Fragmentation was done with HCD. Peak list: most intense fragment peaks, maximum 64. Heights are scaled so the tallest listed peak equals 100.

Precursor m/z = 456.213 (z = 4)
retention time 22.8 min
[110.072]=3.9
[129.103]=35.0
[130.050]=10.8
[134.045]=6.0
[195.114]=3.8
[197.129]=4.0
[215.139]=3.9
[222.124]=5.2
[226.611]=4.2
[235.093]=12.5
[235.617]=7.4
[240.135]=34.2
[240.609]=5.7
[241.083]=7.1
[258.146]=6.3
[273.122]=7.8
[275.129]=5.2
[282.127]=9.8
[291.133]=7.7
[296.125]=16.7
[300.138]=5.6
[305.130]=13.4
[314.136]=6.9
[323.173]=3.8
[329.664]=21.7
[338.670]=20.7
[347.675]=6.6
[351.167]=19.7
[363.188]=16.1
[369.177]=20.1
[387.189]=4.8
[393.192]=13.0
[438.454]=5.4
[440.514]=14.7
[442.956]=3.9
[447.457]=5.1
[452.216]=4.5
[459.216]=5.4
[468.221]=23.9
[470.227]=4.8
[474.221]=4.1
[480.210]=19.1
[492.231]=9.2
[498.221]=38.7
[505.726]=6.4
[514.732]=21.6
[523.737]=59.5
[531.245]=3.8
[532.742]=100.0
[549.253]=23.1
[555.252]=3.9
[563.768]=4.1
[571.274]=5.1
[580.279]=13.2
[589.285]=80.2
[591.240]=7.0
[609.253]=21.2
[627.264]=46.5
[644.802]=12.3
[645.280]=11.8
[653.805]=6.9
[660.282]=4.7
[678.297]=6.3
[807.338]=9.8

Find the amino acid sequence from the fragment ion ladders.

The precursor appears at m/z 456.213 with charge 4+; its neutral mass is 1820.823 Da.

y series, reading in from the C-terminus, initial value water plus a proton (19.018):
y1 134.045: +115.027 = D
y2 235.093: +101.048 = T
y3 363.188: +128.095 = K
y4 492.231: +129.043 = E
y5 549.253: +57.022 = G
y6 678.297: +129.044 = E
y7 807.338: +129.041 = E
Taking the last y ion from MH+ leaves 1014.49 = an unresolved gap

b series | from N-terminus | start H+ (1.007):
b2 258.146: +257.139 = a gap consistent with E + K, or R + T
b3 387.189: +129.043 = E
b5 645.280: +258.091 = a gap consistent with E + E

Given the precursor mass, the b ion at 645.280 and the y ion at 807.338 break bonds that are 370.22 apart: an unresolved gap

Reading, N- to C-terminus: [257.139]E[258.091][370.22]EEGEKTD (unresolved stretches are given as masses).

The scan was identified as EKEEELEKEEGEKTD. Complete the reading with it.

EK weighs 257.138, for the gap of 257.139.
EE weighs 258.085, for the gap of 258.091.
LEK weighs 370.222, for the gap of 370.22.
The peptide's calculated mass is 1820.816 Da.

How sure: 99%
Fragment ions: y1 at 134.045 | y2 at 235.093 | y3 at 363.188 | y4 at 492.231 | y5 at 549.253 | y5^2 at 275.129 | y6 at 678.297 | y7 at 807.338 | y8^2 at 468.221 | y9^2 at 532.742 | y10^2 at 589.285 | y10^3 at 393.192 | y11^2 at 653.805 | b2 at 258.146 | b3 at 387.189 | b5 at 645.280 | y4-H2O at 474.221 | y5-H2O at 531.245 | y6-H2O at 660.282 | y8-H2O^2 at 459.216 | y9-H2O^2 at 523.737 | y10-H2O^2 at 580.279 | y11-H2O^2 at 644.802 | b2-H2O at 240.135 | b3-H2O at 369.177 | b4-H2O at 498.221 | b5-H2O at 627.264 | b5-H2O^2 at 314.136 | b9-H2O^2 at 563.768